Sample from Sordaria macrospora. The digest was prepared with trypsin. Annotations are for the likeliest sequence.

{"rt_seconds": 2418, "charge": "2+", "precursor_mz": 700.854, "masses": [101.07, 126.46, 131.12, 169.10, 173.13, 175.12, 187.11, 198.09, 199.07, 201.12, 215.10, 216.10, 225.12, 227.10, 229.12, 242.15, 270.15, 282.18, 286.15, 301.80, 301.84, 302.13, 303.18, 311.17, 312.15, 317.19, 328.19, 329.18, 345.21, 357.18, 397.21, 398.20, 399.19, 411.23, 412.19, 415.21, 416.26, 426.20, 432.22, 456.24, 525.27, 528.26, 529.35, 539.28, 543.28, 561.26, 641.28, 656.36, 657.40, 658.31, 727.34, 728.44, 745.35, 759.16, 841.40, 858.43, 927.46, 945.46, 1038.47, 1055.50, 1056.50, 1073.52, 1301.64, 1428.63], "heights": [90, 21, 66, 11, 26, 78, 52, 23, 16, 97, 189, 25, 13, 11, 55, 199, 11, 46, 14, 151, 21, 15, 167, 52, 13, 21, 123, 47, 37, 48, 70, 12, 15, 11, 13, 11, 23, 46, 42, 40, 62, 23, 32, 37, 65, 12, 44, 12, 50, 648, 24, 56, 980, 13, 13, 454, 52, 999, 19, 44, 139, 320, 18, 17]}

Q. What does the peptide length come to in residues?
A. A total of 12 residues.

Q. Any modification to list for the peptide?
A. Nope.

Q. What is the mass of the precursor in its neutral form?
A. 1399.693 Da, calculated as (m/z − 1.00728) × 2.

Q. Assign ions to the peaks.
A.
175.12	y(1)+ +R
303.18	y(2)+ +Q
432.22	y(3)+ +E
561.26	y(4)+ +E
658.31	y(5)+ +P
745.35	y(6)+ +S
858.43	y(7)+ +L
945.46	y(8)+ +S
1073.52	y(9)+ +Q
1301.64	y(11)+ +DI
215.10	b(2)+ +VD
328.19	b(3)+ +I
456.24	b(4)+ +Q
543.28	b(5)+ +S
656.36	b(6)+ +L
286.15	y(2)-NH3+
641.28	y(5)-NH3+
727.34	y(6)-H2O+
841.40	y(7)-NH3+
927.46	y(8)-H2O+
1055.50	y(9)-H2O+
1056.50	y(9)-NH3+
528.26	y(9)-H2O++
525.27	b(5)-H2O+
187.11	a(2)+
173.13	internal SL-CO
198.09	internal QS-H2O
201.12	internal SL
216.10	internal QS
227.10	internal PE
229.12	internal DI
242.15	internal IQ
311.17	internal IQS-H2O
329.18	internal IQS
357.18	internal DIQ
101.07	Q immonium

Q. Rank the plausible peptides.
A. VDIQSLSPEEQR
Confidence: 99%

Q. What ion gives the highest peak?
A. The peak at m/z 945.46 is assigned to y(8)+, which represents the last 8 residues (SLSPEEQR), charge 1+.

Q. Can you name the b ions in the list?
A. b2, b3, b4, b5 and b6.

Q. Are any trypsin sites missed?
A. None present.

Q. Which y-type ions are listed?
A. y1, y2, y3, y4, y5, y6, y7, y8, y9 and y11.